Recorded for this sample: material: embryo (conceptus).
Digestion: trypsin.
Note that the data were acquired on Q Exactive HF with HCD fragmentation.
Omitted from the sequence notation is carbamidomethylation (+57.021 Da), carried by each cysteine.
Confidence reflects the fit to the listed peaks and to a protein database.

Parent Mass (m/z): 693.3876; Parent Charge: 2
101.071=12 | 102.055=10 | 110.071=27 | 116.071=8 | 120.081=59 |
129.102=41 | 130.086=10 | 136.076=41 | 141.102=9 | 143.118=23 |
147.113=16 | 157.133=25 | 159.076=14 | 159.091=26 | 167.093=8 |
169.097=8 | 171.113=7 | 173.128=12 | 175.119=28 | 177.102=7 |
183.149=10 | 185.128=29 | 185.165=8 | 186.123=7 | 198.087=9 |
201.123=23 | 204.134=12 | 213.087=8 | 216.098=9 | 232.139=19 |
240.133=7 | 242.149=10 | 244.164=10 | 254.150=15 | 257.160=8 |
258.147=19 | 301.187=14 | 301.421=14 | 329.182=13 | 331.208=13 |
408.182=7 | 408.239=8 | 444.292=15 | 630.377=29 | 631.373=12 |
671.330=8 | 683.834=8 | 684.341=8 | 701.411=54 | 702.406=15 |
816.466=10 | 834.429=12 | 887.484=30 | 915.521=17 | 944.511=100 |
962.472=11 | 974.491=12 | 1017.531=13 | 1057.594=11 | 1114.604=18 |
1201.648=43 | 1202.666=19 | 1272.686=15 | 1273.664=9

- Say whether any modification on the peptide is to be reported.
  None.

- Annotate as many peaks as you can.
  175.119: y1 +R
232.139: y2 +G
331.208: y3 +V
444.292: y4 +I
630.377: y5 +W
701.411: y6 +A
887.484: y7 +W
944.511: y8 +G
1057.594: y9 +L
1114.604: y10 +G
1201.648: y11 +S
1272.686: y12 +A
185.128: b2 +IA
329.182: b4 +SG
254.150: b3-H2O
157.133: a2
244.164: a3
301.187: a4
143.118: internal GL-CO
159.076: internal AS
171.113: internal GL
198.087: internal ASG-H2O
216.098: internal ASG
240.133: internal SGL-H2O
258.147: internal SGL
159.091: imm(W)

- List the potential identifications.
  IASGLGWAWIVGR - 0.99

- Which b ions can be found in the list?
  b2 and b4.

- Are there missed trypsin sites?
  There are none.

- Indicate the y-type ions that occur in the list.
  y1, y2, y3, y4, y5, y6, y7, y8, y9, y10, y11 and y12.

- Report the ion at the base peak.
  m/z 944.511 is identified as y8, representing the last 8 residues (GWAWIVGR), charge 1+.